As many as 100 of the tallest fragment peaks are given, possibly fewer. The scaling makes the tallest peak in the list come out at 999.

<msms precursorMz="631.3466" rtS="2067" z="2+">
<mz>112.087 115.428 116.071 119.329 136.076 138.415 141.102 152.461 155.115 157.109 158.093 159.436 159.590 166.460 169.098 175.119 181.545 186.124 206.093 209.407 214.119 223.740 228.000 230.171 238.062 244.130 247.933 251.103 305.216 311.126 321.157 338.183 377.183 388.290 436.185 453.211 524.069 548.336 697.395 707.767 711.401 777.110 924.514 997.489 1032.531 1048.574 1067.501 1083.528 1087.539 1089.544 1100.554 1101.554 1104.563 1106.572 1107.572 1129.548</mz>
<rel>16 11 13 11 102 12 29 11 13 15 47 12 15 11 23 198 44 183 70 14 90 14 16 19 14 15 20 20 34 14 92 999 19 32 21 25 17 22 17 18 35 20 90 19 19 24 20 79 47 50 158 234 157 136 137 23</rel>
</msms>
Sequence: NVYK[TMTpro]DYR [0.95]
Modified residues: a TMTpro tag on K4; Intensity explained: 56%; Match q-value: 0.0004; Precursor neutral mass: 1260.679 Da; Residues whose order the peaks leave open: N1-V2
Fragment annotation: 112.087 = Imm-R-17, 136.076 = Imm-Y, 157.109 = y1-18, 158.093 = y1-17, 175.119 = y1, 186.124 = a2, 214.119 = b2, 305.216 = intact tag, 321.157 = y2-17, 338.183 = y2, 377.183 = b3, 436.185 = y3-17, 453.211 = y3, 548.336 = internal K[TMTpro]D, 711.401 = internal YK[TMTpro]D, 924.514 = b5, 1048.574 = y5

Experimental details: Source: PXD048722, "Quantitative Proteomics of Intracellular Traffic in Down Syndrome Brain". Species of origin: Mus musculus. Cortex synaptic (Triton-insoluble) fraction; urea/thiourea extraction, barocycler trypsin digestion, TMTpro 16plex labelling, high-pH reversed-phase fractionation with concatenation; nanoLC C18 on Orbitrap Eclipse with FAIMS (CV -45/-60/-75), HCD MS2. Conditions of this sample: strain: Ts65Dn x B6C3F1 offspring; material: cerebral cortex synaptic fraction; extract: Triton-insoluble synaptic fraction. Enzyme used for proteolysis: trypsin.